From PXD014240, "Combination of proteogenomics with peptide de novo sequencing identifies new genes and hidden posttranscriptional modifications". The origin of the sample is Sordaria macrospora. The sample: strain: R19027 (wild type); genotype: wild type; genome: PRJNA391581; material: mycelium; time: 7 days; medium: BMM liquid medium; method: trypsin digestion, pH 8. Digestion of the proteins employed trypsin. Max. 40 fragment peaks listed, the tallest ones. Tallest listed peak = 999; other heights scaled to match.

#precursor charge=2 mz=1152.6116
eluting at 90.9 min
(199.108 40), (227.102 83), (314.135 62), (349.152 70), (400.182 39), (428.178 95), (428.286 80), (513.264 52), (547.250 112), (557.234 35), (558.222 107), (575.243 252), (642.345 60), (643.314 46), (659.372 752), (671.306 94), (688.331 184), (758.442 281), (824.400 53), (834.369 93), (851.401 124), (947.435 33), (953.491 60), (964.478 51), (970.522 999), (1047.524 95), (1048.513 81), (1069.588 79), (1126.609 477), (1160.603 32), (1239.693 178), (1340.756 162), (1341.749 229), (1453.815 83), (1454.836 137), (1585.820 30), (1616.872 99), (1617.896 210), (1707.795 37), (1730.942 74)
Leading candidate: PESNFIYLTIGVPDVPTSNLK
Posterior probability: 0.99
Theoretical neutral mass: 2303.2049 Da; Explained intensity: 78%; Backbone bonds with an ion: 13 of 20; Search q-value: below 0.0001; Protein's organism: Sordaria macrospora; Neutral mass: 2303.209 Da; Cleavage: one end was not made by the enzyme
Peaks accounted for: y9 = 970.522, y6 = 659.372, y11 = 1126.609, y7 = 758.442, b5 = 575.243, b6 = 688.331, y12 = 1239.693, b7 = 851.401, a5 = 547.250, b5-17 = 558.222, b4 = 428.178, b9-18 = 1047.524, b6-17 = 671.306, b7-17 = 834.369, b2 = 227.102, y14 = 1453.815, y10 = 1069.588, SNF internal = 349.152, b3 = 314.135, y6-17 = 642.345, y9-17 = 953.491, PTSNL internal = 513.264, b8 = 964.478, a2 = 199.108, a4 = 400.182, b5-18 = 557.234, b10-18 = 1160.603